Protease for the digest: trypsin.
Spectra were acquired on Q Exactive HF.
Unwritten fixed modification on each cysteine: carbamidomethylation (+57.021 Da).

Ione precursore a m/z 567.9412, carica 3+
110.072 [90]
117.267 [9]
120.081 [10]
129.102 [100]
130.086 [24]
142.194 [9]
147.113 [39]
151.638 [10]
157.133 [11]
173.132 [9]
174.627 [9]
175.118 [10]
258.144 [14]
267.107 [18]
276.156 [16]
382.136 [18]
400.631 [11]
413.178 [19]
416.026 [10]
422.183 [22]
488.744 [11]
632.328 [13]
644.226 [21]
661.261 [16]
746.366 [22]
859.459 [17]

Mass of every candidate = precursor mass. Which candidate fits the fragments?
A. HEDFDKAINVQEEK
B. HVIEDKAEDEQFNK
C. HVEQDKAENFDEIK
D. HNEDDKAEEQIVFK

Best fit: A

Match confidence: confident, 99%
Labelled peaks: y_1-18 = 129.102, imm(H) = 110.072, y_1 = 147.113, y_1-17 = 130.086, y_6 = 746.366, b_7^2 = 422.183, b_5 = 644.226, b_7-18^2 = 413.178, b_2 = 267.107, b_3 = 382.136, y_7 = 859.459, y_2 = 276.156, y_2-18 = 258.144, y_5 = 632.328, imm(F) = 120.081